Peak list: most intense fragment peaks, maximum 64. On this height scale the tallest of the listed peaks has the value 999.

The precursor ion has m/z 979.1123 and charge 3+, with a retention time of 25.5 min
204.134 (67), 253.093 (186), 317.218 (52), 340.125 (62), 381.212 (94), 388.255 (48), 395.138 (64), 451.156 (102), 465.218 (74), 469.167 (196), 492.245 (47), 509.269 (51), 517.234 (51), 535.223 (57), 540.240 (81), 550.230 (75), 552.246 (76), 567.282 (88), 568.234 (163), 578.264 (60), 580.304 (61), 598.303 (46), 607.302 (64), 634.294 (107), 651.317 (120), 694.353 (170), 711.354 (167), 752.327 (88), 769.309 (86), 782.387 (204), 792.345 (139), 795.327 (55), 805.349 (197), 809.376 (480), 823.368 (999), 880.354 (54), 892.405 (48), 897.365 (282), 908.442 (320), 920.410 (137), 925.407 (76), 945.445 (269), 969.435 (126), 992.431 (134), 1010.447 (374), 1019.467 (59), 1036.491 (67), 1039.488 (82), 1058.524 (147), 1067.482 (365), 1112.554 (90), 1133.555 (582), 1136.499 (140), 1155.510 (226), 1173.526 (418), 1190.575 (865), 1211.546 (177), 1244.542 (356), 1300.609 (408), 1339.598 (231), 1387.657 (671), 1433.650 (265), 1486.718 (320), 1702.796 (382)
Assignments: 381.212 y3 +FSK, 509.269 y4 +Q, 580.304 y5 +A, 694.353 y6 +N, 809.376 y7 +D, 908.442 y8 +V, 1036.491 y9 +Q, 1133.555 y10 +P, 567.282 y10 2+, 1190.575 y11 +G, 1433.650 y13 +DQ, 465.218 b5, 552.246 b6 +S, 651.317 b7 +V, 823.368 b9 +GD, 920.410 b10 +P, 1067.482 b11 +F, 1211.546 b13 +SG, 1339.598 b14 +Q, 492.245 y4-NH3, 792.345 y7-NH3, 1019.467 y9-NH3, 1300.609 y12-H2O, 535.223 b6-NH3, 634.294 b7-NH3, 805.349 b9-H2O, 1136.499 b12-H2O, 1039.488 a11, 517.234 PFSGQ internal
Match: AAANHSVGDPFSGQYDQGPQVDNAQFSK
Confidence: almost certain
Competing matches: n/a
Formula: C126H183N37O45 | Matched intensity: 53% | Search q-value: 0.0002 | Observed mass: 2934.315 Da | Order taken from the database: A1-H5, G8-D9, S12-G13, D16-Q17, F26-K28

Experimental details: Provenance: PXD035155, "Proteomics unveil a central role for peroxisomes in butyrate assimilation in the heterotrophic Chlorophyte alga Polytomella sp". Organism: Polytomella sp. SAG 198.80. Sample conditions: strain: SAG 198.80; material: cells; medium: HBP medium with butyrate (1 gC/L); time: exponential growth phase. Proteolysis: trypsin. Instrument used: Q Exactive HF.